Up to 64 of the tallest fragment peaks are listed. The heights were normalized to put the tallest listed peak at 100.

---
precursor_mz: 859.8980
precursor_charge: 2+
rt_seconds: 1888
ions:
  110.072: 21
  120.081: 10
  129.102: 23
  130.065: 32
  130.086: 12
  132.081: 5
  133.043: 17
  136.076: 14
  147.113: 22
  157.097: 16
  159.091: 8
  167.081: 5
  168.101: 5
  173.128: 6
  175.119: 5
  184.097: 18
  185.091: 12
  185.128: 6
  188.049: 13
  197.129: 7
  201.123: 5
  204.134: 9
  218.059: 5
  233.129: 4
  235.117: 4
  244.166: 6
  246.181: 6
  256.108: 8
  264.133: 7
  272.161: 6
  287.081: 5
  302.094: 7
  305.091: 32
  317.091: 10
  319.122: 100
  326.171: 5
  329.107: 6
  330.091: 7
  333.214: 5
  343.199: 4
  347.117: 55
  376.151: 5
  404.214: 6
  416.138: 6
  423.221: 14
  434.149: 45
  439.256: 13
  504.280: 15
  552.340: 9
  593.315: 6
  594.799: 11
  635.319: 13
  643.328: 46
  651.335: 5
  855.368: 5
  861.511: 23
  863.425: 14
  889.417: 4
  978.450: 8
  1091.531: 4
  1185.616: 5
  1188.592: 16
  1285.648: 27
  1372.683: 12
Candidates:
1. C(+57.02)WSPPLDK(+100.02)MGNSVK | 90%
Theoretical neutral mass: 1717.7804 Da | Backbone bonds with an ion: 11 of 13 | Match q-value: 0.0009 | Measured neutral mass: 1717.781 Da | Cleavage: one end was not made by the enzyme | Residues the ladder does not order: C1-W2, G10-N11
Annotation: 147.11: y1 +K, 246.18: y2 +V, 333.21: y3 +S, 504.28: y5 +GN, 635.32: y6 +M, 863.43: y7 +K(+100.02), 978.45: y8 +D, 1091.53: y9 +L, 1188.59: y10 +P, 594.80: y10++, 1285.65: y11 +P, 643.33: y11++, 1372.68: y12 +S, 347.12: b2 +C(+57.02)W, 434.15: b3 +S, 129.10: y1-H2O, 130.09: y1-NH3, 329.11: b2-H2O, 416.14: b3-H2O, 133.04: a1, 319.12: a2, 157.10: internal SP-CO, 167.08: internal SP-H2O, 185.09: internal SP, 326.17: internal PLD, 423.22: internal PPLD, 651.34: internal PPLDK(+100.02), 159.09: immonium W

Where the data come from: The material is from Mus musculus. Recorded for this sample: strain: C57BL/6; material: brain tissue; treatment: sham (saline injection); time: 3 days after surgery; extract: succinyllysine-enriched peptides. The protease here was trypsin. Mass spectrometer Q Exactive HF, fragmentation HCD.